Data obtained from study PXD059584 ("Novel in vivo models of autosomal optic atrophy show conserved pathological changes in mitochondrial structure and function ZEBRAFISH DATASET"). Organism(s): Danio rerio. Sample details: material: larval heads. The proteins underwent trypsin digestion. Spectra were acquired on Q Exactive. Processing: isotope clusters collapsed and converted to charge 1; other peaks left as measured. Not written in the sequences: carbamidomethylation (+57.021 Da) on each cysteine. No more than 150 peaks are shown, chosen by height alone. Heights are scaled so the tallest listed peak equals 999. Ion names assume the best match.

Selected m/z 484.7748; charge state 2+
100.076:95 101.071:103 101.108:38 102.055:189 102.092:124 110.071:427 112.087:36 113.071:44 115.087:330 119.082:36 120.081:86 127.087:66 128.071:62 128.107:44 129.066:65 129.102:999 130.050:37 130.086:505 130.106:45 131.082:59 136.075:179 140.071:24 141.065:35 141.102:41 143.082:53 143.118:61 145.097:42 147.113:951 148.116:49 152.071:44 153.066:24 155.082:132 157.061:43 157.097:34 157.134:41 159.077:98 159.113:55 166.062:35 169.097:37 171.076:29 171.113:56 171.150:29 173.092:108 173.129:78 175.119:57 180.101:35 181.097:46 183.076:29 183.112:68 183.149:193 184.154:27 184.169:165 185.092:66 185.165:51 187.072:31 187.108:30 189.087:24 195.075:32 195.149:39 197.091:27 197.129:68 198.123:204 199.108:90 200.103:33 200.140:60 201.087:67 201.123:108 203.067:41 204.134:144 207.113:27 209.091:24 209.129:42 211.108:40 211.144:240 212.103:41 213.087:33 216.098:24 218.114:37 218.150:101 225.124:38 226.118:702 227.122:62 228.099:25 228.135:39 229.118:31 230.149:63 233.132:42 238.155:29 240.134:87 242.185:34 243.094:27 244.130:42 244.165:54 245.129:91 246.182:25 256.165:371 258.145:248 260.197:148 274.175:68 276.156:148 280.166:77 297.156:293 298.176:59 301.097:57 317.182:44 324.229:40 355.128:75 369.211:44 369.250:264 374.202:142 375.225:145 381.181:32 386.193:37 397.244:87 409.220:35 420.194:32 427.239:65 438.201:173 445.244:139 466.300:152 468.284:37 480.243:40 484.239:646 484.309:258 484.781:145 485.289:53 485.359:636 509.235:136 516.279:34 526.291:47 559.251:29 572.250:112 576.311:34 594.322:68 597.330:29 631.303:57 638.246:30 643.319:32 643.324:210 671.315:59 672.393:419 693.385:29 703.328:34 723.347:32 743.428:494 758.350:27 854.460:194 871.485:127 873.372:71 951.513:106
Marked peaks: 147.11 [y1]; 276.16 [y2]; 375.23 [y3]; 672.39 [y6]; 743.43 [y7]; 871.49 [y8]; 226.12 [b2]; 297.16 [b3]; 594.32 [b6]; 693.39 [b7]; 129.10 [y1-H2O]; 130.09 [y1-NH3]; 258.15 [y2-H2O]; 854.46 [y8-NH3]; 427.24 [y8-H2O^2]; 209.09 [b2-NH3]; 576.31 [b6-H2O]; 198.12 [a2]; 280.17 [int PTV-H2O]; 298.18 [int PTV]; 369.21 [int APTV]; 397.24 [int PTVV]; 101.07 [Q immonium]; 101.11 [K immonium]; 102.06 [E immonium]; 130.11 [y1-H2O iso1]; 148.12 [y1 iso1]; 227.12 [b2 iso1]
Potential peptides:
- PQAPTVVEK [0.99]
PTMs: none
Calculated mass: 967.5338 Da
Intensity explained: 39%
Source protein: Plectin isoform X1 (plecb, A0A8M9PDC8)
Protein's organism: Danio rerio